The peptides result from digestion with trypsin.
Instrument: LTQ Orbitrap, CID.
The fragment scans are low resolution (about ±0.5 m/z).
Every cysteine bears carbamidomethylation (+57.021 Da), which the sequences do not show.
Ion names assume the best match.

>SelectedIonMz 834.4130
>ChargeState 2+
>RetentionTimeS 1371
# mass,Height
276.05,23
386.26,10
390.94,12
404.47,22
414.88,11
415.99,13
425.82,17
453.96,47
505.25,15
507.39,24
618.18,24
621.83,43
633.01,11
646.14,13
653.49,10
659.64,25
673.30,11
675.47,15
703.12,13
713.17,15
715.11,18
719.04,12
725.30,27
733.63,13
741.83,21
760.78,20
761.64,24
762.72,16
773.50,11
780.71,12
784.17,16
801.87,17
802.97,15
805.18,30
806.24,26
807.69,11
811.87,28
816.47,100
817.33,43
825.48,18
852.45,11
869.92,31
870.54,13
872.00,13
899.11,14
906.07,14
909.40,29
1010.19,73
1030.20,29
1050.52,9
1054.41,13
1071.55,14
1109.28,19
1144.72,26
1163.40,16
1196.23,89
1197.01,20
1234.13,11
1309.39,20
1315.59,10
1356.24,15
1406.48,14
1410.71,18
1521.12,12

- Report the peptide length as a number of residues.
  It contains 16 residues.

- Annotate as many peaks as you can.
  {"276.05": "y2", "505.25": "y5", "618.18": "y6", "909.40": "y9", "1010.19": "y10", "1109.28": "y11", "1196.23": "y12", "1309.39": "y13", "1410.71": "y14", "906.07": "b8", "1050.52": "b10", "1163.40": "b11", "453.96": "b4-H2O", "825.48": "precursor-H2O(2+)"}

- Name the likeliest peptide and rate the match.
  EQTISVTM(+15.99)SGITGAEK 0.99

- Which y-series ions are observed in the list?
  y2, y5, y6, y9, y10, y11, y12, y13 and y14.

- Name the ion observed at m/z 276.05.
  What appears at m/z 276.05 is y2, namely the last 2 residues (EK), charge 1+.